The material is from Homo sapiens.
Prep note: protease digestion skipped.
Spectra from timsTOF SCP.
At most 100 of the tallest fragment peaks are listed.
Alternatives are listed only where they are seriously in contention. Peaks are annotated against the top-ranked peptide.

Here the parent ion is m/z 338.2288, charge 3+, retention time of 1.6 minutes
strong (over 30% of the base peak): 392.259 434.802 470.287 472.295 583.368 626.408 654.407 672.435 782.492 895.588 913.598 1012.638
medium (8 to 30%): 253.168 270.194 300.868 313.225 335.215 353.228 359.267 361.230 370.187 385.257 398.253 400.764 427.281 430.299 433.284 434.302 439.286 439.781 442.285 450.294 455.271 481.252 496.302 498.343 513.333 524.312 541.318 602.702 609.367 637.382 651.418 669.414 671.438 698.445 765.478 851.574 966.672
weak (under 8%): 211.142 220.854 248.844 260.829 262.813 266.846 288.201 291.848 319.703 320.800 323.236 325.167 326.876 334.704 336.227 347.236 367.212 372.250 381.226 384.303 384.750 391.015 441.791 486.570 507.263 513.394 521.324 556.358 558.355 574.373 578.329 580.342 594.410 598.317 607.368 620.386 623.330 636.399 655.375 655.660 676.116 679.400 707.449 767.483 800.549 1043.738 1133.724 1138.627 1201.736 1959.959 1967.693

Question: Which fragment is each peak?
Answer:
- 359.267: y3
- 430.299: y4
- 450.294: y8++
- 270.194: b2
- 398.253: b3
- 455.271: b4
- 583.368: b5
- 654.407: b6
- 782.492: b7
- 895.588: b8
- 253.168: b2-NH3
- 381.226: b3-NH3
- 636.399: b6-H2O
- 637.382: b6-NH3
- 765.478: b7-NH3
- 439.286: b8-H2O++
- 439.781: b8-NH3++
- 427.281: a4
- 626.408: a6
- 313.225: int(AKL)
- 385.257: int(GKAK)
- 470.287: int(RQGK)

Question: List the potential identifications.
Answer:
1) IRQGKAKLV, firm, 99%

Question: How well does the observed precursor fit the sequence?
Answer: The calculated value is m/z 338.2257, and the resulting error is +9.1 ppm.

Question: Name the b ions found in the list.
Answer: b2, b3, b4, b5, b6, b7 and b8.